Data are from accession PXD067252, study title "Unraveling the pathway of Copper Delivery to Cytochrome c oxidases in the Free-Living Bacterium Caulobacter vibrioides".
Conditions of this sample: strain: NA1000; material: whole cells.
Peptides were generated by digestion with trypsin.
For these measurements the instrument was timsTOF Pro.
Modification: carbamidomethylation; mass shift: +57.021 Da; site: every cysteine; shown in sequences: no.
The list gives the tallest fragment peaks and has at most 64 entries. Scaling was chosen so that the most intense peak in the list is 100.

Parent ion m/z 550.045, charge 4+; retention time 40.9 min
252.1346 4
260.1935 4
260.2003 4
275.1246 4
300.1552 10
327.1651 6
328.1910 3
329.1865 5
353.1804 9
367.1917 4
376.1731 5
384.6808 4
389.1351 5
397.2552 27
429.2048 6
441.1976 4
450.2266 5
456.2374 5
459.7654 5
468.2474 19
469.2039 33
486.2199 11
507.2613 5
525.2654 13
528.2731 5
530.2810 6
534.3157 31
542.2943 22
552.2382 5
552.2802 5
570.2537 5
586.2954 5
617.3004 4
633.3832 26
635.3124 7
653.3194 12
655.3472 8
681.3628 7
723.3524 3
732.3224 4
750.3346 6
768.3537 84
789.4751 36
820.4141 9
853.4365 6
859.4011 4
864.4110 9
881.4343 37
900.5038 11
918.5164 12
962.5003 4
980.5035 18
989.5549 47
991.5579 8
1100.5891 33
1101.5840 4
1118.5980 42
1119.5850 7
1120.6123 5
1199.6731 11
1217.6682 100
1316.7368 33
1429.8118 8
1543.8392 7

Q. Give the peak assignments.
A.
* 260.1935 = y2
* 275.1246 = int(HH)
* 300.1552 = b3
* 327.1651 = int(TPAG)
* 397.2552 = y3
* 459.7654 = y8^2
* 468.2474 = b5
* 469.2039 = int(PAGQD)
* 507.2613 = b6-H2O
* 525.2654 = b6
* 534.3157 = y4
* 552.2802 = int(PTPAGQ)
* 633.3832 = y5
* 635.3124 = b7-H2O
* 653.3194 = b7
* 750.3346 = b8-H2O
* 768.3537 = b8
* 789.4751 = y7
* 853.4365 = a9
* 864.4110 = b9-NH3
* 881.4343 = b9
* 900.5038 = y8-H2O
* 918.5164 = y8
* 962.5003 = b10-H2O
* 980.5035 = b10
* 989.5549 = y9
* 1100.5891 = y10-H2O
* 1101.5840 = y10-NH3
* 1118.5980 = y10
* 1217.6682 = y11
* 1316.7368 = y12
* 1429.8118 = y13

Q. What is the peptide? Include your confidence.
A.
#1 TPTPAGQDLVVEAEGVVHHLK | 0.95

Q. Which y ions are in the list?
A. y2, y3, y4, y5, y7, y8, y9, y10, y11, y12 and y13.

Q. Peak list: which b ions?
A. b3, b5, b6, b7, b8, b9 and b10.

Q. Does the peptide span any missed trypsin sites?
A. Count: 0.

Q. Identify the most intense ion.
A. At m/z 1217.6682: y11, corresponding to the last 11 residues (VEAEGVVHHLK), charge 1+.